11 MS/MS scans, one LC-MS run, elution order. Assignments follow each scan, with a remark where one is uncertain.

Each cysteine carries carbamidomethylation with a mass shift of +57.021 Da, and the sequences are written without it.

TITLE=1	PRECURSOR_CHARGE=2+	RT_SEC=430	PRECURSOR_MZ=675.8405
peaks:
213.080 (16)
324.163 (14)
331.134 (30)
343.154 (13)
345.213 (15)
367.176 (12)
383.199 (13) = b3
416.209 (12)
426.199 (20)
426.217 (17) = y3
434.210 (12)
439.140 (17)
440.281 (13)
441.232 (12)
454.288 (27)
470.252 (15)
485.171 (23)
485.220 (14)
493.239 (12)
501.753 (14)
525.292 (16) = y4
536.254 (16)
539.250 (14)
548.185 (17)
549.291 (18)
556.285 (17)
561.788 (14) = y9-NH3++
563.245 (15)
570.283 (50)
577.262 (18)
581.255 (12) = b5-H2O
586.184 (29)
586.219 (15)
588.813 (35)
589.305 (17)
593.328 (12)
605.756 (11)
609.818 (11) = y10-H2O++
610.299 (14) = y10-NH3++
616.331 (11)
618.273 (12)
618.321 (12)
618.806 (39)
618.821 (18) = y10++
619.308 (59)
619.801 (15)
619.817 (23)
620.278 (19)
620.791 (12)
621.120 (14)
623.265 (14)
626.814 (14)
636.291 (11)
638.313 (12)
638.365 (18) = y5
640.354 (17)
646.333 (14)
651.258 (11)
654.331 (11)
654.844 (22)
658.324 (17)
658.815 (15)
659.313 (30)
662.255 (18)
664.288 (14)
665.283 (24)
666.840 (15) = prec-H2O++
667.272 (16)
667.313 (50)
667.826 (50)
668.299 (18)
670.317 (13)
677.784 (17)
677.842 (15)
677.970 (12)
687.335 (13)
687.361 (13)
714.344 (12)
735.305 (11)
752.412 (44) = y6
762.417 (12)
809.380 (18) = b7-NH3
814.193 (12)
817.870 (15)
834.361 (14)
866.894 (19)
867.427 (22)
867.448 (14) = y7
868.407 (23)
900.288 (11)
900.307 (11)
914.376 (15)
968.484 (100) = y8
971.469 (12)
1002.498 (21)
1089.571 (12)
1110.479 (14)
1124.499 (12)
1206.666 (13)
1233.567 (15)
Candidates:
1. NPK[+43.0058]TDNLVNHR	good
PTMs: carbamylation on K3; Bond coverage: 7 of 10

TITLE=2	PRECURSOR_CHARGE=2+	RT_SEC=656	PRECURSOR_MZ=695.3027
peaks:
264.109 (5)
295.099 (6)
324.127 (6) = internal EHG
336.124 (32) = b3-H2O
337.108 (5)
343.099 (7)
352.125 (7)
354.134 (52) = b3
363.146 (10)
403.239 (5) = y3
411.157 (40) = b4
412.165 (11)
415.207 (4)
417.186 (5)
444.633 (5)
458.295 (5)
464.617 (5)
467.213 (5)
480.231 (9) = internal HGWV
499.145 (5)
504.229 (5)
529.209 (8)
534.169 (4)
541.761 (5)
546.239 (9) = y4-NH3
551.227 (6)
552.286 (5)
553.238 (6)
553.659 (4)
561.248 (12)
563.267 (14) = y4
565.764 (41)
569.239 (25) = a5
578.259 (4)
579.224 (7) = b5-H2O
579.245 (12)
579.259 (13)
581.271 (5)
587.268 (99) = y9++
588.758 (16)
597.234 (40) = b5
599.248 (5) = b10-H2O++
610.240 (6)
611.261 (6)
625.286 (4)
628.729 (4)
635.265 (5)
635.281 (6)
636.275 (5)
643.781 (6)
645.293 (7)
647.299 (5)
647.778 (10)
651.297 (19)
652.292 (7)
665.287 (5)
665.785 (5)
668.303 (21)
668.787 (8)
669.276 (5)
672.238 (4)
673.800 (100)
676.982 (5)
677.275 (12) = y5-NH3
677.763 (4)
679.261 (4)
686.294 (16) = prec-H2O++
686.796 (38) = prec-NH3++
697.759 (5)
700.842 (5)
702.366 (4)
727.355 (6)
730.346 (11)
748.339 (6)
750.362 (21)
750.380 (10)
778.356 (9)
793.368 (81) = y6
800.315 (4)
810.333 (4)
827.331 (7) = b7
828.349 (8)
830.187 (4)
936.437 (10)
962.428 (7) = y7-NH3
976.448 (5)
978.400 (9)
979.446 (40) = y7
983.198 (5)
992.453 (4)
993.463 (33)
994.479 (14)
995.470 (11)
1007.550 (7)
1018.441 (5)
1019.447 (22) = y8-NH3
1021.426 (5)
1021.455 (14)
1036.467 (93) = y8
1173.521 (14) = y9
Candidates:
1. SEHGWVMCGK[+43.0058]R	fair

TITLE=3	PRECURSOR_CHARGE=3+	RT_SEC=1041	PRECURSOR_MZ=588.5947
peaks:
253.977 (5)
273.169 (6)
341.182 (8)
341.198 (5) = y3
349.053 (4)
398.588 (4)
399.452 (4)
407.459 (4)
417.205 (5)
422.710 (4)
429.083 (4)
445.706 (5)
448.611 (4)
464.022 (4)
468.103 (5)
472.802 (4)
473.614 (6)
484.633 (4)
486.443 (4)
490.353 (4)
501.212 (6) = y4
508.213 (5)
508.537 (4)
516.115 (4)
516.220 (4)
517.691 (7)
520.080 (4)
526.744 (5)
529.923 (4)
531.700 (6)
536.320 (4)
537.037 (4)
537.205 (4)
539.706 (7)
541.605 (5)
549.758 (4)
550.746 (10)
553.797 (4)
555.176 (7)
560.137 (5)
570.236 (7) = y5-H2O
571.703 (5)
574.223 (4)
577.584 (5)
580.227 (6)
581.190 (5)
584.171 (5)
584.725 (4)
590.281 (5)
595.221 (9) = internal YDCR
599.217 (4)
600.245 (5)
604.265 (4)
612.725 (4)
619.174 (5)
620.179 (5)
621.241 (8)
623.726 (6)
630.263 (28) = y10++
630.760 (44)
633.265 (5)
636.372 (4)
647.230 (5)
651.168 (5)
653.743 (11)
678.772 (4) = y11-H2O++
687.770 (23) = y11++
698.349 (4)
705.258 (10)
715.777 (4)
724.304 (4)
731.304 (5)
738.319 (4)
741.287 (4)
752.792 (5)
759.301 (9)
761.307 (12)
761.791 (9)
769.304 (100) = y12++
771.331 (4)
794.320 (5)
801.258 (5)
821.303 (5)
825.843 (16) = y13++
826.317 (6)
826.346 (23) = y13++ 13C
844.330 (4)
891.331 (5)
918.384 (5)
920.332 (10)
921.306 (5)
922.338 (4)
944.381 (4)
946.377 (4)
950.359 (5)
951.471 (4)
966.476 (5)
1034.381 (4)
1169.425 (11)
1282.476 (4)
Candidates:
1. LLYDCRPEESCHGK	good
PTMs: only the fixed ones; Bond coverage: 6 of 13

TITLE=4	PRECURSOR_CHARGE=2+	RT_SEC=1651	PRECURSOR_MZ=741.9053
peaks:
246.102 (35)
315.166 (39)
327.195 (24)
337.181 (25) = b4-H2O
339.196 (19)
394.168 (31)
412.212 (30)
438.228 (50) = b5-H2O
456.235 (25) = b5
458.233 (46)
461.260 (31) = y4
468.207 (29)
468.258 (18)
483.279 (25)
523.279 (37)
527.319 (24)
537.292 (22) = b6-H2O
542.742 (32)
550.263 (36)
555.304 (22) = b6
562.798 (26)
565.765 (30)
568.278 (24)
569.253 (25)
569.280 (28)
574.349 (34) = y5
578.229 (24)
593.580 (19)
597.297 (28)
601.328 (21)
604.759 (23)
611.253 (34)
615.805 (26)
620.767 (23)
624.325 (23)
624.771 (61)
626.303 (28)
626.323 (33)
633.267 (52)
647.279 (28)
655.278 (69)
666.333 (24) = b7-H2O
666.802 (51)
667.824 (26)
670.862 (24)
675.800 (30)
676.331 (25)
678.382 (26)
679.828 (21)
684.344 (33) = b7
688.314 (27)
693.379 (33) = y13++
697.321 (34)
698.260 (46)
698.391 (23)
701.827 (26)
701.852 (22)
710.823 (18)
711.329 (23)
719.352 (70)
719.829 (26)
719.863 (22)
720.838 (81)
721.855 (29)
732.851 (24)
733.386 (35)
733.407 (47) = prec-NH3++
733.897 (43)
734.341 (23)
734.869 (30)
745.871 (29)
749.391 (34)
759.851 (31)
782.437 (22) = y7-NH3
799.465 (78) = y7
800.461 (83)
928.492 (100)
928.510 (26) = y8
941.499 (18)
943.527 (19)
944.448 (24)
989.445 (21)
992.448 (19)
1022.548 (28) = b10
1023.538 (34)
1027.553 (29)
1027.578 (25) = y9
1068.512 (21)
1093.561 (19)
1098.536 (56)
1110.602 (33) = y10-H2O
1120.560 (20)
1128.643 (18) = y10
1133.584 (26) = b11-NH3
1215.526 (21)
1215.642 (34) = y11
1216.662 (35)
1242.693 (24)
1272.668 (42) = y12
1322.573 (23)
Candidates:
1. PLGSTVEPQIQSVK	firm
PTMs: none; Bond coverage: 9 of 13

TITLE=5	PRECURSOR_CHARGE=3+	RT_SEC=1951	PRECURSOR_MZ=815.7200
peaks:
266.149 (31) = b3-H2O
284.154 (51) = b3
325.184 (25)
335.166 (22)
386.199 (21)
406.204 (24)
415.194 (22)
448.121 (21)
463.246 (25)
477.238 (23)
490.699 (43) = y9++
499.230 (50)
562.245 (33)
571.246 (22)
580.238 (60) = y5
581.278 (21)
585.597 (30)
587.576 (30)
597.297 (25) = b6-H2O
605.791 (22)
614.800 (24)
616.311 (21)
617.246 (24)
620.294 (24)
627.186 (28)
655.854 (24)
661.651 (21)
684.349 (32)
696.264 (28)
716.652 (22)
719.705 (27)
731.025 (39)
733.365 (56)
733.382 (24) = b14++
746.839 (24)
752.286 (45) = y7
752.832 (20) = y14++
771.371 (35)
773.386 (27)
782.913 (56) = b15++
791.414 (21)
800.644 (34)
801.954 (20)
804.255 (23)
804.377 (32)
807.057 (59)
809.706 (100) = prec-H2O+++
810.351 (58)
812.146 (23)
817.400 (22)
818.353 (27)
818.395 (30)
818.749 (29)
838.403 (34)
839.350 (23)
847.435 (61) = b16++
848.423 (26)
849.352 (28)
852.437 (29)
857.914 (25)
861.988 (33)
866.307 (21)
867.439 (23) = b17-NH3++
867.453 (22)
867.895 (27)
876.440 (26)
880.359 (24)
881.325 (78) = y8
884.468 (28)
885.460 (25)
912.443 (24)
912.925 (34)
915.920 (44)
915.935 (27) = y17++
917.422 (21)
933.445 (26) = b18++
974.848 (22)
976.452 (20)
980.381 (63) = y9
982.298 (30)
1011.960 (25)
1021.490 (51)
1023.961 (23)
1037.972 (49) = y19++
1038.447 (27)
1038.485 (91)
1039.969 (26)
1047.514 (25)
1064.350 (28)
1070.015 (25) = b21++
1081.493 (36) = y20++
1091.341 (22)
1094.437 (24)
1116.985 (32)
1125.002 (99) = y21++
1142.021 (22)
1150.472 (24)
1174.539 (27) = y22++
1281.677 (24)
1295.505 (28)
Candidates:
1. PVSSPFPTKPLEGQVEGDSGECK	firm
PTMs: only the fixed ones; Bond coverage: 11 of 22

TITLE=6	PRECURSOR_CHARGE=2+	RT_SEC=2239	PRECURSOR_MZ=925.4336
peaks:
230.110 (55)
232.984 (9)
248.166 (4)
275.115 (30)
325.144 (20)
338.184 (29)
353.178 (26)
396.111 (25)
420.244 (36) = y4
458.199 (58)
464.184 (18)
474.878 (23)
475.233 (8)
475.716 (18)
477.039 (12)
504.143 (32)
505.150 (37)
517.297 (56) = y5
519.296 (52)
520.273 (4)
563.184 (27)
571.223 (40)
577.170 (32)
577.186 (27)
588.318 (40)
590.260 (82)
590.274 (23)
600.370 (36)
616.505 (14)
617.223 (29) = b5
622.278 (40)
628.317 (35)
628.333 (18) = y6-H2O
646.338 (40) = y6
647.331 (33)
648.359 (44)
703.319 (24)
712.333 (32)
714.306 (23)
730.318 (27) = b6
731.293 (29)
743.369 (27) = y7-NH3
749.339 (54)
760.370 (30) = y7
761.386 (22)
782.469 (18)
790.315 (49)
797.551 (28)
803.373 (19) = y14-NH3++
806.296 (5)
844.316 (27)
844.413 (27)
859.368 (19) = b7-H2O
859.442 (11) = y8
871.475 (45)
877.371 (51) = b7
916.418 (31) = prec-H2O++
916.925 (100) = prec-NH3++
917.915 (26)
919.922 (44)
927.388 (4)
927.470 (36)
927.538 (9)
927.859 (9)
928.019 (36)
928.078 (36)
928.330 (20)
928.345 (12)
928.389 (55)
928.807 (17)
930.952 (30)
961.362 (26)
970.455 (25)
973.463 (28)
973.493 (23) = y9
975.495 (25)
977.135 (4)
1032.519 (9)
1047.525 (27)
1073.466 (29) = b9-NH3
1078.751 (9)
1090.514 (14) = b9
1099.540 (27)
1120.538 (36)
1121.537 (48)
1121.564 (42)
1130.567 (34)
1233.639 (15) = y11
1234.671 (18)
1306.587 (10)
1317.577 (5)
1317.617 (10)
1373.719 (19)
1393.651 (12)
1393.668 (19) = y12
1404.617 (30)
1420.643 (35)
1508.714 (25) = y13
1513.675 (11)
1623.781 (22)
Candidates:
1. INNN[+0.9840]CIFNVNEPATTK	tentative
2. IN[+0.9840]NNCIFNVNEPATTK	speculative
3. INN[+0.9840]NCIFNVNEPATTK	speculative
These differ only in where the modification sits.

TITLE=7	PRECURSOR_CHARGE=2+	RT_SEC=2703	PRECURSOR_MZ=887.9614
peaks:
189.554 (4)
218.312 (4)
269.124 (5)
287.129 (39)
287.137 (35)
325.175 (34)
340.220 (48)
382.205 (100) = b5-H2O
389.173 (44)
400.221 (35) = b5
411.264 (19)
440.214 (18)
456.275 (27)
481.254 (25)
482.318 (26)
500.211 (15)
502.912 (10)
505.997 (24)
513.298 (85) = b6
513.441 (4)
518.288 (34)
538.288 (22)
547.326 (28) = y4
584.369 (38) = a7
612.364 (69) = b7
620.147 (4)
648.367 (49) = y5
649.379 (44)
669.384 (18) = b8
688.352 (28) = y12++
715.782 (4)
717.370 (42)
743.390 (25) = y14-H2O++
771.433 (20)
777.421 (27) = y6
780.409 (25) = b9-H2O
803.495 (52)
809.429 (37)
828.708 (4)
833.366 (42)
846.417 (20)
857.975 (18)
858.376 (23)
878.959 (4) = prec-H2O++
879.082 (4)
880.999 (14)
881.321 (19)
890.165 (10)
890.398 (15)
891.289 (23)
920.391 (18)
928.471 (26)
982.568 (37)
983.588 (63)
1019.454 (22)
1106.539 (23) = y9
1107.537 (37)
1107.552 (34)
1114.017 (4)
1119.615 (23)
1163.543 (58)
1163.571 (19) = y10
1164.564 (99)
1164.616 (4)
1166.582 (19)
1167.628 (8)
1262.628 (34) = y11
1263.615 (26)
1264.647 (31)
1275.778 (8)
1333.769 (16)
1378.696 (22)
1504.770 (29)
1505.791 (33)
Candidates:
1. SAIAGLVGEEAETFRPK	tentative

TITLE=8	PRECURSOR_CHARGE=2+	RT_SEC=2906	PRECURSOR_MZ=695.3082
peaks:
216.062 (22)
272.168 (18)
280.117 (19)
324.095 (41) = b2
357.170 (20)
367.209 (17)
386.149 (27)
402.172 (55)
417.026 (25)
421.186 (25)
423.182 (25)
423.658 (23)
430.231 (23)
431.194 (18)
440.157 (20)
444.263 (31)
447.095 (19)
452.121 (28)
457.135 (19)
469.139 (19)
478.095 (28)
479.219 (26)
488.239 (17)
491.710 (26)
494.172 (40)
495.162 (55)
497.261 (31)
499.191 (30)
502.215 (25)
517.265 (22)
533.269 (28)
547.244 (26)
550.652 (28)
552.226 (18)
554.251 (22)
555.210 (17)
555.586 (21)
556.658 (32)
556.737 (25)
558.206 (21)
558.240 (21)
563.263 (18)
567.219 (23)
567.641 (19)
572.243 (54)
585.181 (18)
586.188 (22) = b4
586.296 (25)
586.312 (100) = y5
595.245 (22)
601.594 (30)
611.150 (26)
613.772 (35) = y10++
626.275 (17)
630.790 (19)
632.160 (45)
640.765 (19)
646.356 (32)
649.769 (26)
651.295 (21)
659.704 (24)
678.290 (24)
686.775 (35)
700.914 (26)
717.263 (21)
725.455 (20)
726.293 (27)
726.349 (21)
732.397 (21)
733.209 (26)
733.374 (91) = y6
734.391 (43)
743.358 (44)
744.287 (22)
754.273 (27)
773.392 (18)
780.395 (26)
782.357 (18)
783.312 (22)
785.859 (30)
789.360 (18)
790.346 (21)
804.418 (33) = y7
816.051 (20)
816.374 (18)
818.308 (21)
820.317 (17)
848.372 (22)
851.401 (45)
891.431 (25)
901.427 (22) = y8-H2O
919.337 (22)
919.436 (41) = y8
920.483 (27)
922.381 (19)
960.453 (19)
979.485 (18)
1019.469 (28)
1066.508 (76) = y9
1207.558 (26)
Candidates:
1. YCFDAFPNIDK	firm
PTMs: only the fixed ones; Bond coverage: 6 of 10

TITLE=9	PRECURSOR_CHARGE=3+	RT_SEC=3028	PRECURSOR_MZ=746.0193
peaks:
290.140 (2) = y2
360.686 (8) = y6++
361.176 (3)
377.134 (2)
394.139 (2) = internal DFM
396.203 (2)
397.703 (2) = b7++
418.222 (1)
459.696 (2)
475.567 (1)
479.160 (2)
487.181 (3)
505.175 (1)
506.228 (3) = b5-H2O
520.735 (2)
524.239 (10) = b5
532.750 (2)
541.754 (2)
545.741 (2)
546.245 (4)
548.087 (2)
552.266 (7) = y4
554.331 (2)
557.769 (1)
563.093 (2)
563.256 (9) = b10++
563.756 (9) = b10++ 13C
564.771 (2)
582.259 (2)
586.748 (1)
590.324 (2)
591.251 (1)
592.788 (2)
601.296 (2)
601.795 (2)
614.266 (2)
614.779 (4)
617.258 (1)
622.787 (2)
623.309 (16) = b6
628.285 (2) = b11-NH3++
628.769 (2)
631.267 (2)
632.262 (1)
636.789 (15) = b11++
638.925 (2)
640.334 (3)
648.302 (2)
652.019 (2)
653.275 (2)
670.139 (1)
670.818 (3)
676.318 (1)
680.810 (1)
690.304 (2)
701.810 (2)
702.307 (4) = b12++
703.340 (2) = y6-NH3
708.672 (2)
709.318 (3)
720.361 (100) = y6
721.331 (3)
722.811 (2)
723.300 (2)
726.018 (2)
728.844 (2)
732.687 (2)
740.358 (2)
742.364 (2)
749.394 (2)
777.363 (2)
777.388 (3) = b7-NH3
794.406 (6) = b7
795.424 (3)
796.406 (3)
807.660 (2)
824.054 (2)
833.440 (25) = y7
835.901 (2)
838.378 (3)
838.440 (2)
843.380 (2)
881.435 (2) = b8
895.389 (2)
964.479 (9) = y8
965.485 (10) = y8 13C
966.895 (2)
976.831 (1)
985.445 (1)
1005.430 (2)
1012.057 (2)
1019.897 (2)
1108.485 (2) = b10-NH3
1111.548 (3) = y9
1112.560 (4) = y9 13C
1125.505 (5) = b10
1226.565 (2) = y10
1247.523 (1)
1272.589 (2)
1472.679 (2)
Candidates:
1. AHESVVK[+43.0058]SEDFMLPAYVDR	good
PTMs: carbamylation on K7; Bond coverage: 11 of 18

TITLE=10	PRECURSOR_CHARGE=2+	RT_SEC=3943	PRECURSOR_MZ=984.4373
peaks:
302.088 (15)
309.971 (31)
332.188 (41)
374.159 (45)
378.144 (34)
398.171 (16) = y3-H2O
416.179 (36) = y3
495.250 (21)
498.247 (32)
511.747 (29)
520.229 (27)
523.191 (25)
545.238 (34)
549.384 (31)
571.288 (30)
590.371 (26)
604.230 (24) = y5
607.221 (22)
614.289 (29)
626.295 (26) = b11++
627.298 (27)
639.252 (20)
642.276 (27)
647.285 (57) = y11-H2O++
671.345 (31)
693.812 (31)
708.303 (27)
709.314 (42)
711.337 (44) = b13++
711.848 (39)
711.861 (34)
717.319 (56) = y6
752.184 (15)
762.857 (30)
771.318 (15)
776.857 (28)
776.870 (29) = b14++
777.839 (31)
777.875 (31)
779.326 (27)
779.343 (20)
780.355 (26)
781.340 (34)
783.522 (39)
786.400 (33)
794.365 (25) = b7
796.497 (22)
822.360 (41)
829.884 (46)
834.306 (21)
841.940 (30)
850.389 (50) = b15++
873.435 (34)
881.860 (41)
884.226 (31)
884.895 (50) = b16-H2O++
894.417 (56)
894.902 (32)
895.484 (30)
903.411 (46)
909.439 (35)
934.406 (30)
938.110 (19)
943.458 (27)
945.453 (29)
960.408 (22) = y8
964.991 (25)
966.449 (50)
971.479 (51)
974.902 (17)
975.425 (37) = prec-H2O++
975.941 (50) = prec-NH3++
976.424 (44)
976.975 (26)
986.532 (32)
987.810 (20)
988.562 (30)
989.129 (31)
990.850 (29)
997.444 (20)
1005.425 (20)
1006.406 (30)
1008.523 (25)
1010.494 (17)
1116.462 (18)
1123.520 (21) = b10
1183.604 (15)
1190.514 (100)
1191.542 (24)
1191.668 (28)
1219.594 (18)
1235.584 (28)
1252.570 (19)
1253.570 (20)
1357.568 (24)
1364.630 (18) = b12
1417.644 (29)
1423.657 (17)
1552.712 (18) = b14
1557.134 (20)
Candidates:
1. TPGTWNHITDQIGMFSY	tentative

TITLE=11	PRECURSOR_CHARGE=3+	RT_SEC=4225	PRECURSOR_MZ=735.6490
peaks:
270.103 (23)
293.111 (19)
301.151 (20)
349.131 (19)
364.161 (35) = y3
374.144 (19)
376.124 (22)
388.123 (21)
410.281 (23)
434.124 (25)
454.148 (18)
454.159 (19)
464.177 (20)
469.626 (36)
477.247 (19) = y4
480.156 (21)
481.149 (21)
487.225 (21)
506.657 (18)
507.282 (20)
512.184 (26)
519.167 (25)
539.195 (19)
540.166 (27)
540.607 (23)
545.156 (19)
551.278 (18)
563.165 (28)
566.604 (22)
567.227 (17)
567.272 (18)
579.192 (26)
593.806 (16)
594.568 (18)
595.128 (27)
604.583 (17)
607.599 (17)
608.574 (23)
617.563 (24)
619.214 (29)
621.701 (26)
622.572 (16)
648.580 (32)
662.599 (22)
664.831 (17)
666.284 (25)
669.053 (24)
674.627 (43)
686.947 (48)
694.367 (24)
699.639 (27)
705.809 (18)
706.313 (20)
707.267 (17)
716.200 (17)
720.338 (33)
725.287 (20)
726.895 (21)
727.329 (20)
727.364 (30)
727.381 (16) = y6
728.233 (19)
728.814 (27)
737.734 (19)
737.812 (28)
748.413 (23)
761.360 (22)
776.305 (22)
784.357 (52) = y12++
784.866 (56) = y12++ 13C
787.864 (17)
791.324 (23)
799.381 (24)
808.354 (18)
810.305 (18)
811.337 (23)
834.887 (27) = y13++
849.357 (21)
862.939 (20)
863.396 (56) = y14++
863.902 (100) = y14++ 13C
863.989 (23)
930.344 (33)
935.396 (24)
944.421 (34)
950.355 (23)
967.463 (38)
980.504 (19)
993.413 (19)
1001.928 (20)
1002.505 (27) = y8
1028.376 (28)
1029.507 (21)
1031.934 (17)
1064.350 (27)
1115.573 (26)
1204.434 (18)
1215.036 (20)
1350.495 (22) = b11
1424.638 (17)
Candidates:
1. FGN[+0.9840]CGTEYCLFQHILCGK	fair
2. FGNCGTEYCLFQHILCGK at M+1	speculative
Deamidation and a 13C precursor both add about 1 Da.

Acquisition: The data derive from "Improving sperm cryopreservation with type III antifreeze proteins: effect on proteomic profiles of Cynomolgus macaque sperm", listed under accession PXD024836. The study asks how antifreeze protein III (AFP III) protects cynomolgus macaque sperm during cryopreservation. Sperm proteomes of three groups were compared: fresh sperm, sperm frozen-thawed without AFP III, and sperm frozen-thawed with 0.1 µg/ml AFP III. Digestion: trypsin. Instrument = timsTOF Pro.